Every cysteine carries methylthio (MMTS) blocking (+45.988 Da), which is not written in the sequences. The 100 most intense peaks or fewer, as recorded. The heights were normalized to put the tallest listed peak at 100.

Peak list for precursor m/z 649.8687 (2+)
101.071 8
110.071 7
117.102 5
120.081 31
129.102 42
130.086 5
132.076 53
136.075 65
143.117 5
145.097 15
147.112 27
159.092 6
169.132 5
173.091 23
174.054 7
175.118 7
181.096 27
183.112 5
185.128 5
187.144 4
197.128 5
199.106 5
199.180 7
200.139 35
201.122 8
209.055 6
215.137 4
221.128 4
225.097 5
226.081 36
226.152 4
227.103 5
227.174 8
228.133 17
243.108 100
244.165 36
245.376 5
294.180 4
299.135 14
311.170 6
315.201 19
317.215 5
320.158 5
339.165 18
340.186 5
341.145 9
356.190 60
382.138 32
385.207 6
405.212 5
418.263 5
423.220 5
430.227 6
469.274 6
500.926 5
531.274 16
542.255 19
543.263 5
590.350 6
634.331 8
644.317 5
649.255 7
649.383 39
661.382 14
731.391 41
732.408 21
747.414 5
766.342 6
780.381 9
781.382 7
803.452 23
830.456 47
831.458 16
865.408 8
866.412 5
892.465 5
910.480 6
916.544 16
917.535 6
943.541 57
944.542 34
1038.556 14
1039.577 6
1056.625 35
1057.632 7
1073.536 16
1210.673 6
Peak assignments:
y1 +K	147.112
y2 +P	244.165
y3 +A	315.201
y4 +D	430.227
y5 +T	531.274
y7 +SI	731.391
y8 +V	830.456
y9 +L	943.541
y10 +I	1056.625
b2 +NQ	243.108
b3 +I	356.190
b4 +L	469.274
y1-H2O	129.102
y1-NH3	130.086
y2-H2O	226.152
b2-H2O	225.097
b2-NH3	226.081
b3-NH3	339.165
SI-H2O internal	183.112
IT-CO internal	187.144
IT-H2O internal	197.128
IL-CO internal	199.180
SI internal	201.122
IT internal	215.137
IL internal	227.174
imm(Q)	101.071
y8 isotope	831.458
y9 isotope	944.542
y10 isotope	1057.632
Sequence: NQILVSITDAPK
Confidence: 0.99
Close rivals: -
Elemental formula: C57H99N15O19
Calculated monoisotopic mass: 1297.7242 Da
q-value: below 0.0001
Protein: Nucleoporin POM152 (POM152, P39685)
Protein's organism: Saccharomyces cerevisiae
Measured neutral mass: 1297.723 Da
Order taken from the database: N1-Q2, S6-I7

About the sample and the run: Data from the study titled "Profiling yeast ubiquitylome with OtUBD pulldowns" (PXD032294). Species of origin: Saccharomyces cerevisiae. Conditions of this sample: material: whole cell lysate, affinity pulldown eluate; medium: YPD; time: mid-exponential phase. The protease here was trypsin. MS instrument: Q Exactive.